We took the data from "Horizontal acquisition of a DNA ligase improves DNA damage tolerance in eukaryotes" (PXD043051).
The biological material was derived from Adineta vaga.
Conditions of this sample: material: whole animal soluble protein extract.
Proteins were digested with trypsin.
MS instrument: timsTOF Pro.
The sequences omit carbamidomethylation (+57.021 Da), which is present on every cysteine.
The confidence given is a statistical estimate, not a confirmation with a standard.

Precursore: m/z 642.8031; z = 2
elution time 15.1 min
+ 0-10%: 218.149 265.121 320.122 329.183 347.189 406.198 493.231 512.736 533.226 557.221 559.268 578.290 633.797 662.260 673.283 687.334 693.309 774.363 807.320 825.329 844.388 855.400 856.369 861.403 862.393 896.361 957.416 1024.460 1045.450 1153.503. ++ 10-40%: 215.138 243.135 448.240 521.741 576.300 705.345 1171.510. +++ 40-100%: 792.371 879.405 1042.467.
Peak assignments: 218.149: y2 +AK | 347.189: y3 +E | 448.240: y4 +T | 576.300: y5 +Q | 705.345: y6 +E | 792.371: y7 +S | 879.405: y8 +S | 1042.467: y9 +Y | 521.741: y9++ | 1171.510: y10 +E | 243.135: b2 +LE | 406.198: b3 +Y | 493.231: b4 +S | 329.183: y3-H2O | 559.268: y5-NH3 | 687.334: y6-H2O | 774.363: y7-H2O | 861.403: y8-H2O | 1024.460: y9-H2O | 512.736: y9-H2O++ | 1153.503: y10-H2O | 215.138: a2 | 633.797: prec-H2O++
Proposed peptides:
  LEYSSEQTEAK	99%
Chemical formula: C54H85N13O23
Explained intensity: 85%
Bond coverage: 9 of 10
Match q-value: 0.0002
Measured neutral mass: 1283.592 Da
Residues whose order the peaks leave open: A10-K11